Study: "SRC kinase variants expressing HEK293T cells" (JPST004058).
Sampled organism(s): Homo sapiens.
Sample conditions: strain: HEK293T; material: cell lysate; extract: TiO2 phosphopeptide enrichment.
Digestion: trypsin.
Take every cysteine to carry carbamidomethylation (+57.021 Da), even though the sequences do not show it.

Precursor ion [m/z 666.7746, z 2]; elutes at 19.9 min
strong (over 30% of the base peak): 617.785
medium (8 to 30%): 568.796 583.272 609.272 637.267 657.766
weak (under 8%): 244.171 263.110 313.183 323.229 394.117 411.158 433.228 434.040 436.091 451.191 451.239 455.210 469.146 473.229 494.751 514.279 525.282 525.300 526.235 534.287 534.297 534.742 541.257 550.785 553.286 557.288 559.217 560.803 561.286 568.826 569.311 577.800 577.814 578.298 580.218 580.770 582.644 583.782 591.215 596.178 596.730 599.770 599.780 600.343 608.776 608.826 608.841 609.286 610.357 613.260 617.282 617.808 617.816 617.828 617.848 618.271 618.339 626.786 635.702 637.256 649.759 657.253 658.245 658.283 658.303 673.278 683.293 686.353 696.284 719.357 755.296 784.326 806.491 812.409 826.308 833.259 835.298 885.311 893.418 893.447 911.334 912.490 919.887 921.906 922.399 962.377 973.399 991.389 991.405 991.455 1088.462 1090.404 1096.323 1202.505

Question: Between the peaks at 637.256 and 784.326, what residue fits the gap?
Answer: Here the gap is 147.070, a match for phenylalanine (F) with its residue mass of 147.068.

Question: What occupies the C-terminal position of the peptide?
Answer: Lysine (K).

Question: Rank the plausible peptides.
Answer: S[Phospho]PQRFPES[Phospho]PK
ID confidence: 0.99

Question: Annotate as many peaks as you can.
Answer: y3-H3PO4 = 313.183; y3 = 411.158; b4-H3PO4 = 451.239; y8-NH3++ = 526.235; y9-H3PO4++ = 534.287; y8++ = 534.742; y9++ = 583.272; parent-H3PO4++ = 617.785; y5 = 637.256; parent-H2O++ = 657.766; y6-H3PO4 = 686.353; b5 = 696.284; y6 = 784.326; b8-H3PO4 = 991.405; b9-H3PO4 = 1088.462

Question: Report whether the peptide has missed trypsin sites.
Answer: 1, after R4.

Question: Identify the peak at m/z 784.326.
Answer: The signal at m/z 784.326 corresponds to y6, namely the last 6 residues (FPESPK), charge 1+.

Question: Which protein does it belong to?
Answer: Ankyrin repeat domain-containing protein 11 (ANKRD11, Q6UB99), residues 1983 to 1992.